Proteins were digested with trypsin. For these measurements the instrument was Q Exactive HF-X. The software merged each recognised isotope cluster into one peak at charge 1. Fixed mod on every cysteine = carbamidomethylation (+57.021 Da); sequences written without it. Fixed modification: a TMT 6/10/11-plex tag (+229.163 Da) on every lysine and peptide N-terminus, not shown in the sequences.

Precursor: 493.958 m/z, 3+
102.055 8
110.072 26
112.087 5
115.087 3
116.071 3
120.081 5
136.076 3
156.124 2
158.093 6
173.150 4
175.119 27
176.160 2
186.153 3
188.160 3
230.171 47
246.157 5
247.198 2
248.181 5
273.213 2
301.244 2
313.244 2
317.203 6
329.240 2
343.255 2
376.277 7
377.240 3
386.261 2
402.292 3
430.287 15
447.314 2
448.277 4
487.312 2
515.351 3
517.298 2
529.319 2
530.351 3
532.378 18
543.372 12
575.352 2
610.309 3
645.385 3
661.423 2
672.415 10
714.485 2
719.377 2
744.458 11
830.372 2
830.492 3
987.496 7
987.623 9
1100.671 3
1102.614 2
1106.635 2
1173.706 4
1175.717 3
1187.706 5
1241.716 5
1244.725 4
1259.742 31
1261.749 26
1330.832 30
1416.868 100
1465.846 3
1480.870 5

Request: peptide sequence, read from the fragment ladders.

The precursor appears at m/z 493.958 with charge 3+; its neutral mass is 1478.852 Da.

y series, reading in from the C-terminus, initial value water plus a proton (19.018):
y1 175.119: +156.101 = R
y2 532.378: +357.259 = K(+229.16)
y3 661.423: +129.045 = E
Going from the last y ion to the whole peptide (MH+): 818.44 = unidentified residues

Take a proton (1.007) as the start and read the b series from the N-terminus:
b1 317.203: +316.196 = S with the terminal +229.16
b2 430.287: +113.084 = L/I
b3 543.372: +113.085 = L/I
b4 672.415: +129.043 = E

Joining the ladders at b 672.415 and y 661.423: 147.03 = M(+15.99)

SLLEM(ox)EKR is the matched peptide, and its calculated mass is 1478.853 Da. The steps do not tell L from I, so the letters chosen there are not shown by the ladders.

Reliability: near certain, 99%
Peak labels: 102.055 is imm. E | 112.087 is imm. R-NH3 | 158.093 is y1-NH3 | 175.119 is y1 | 230.171 is cleaved tag | 317.203 is b1 | 402.292 is a2 | 430.287 is b2 | 515.351 is y2-NH3 | 532.378 is y2 | 543.372 is b3 | 661.423 is y3 | 672.415 is b4 | 744.458 is y4-CH4SO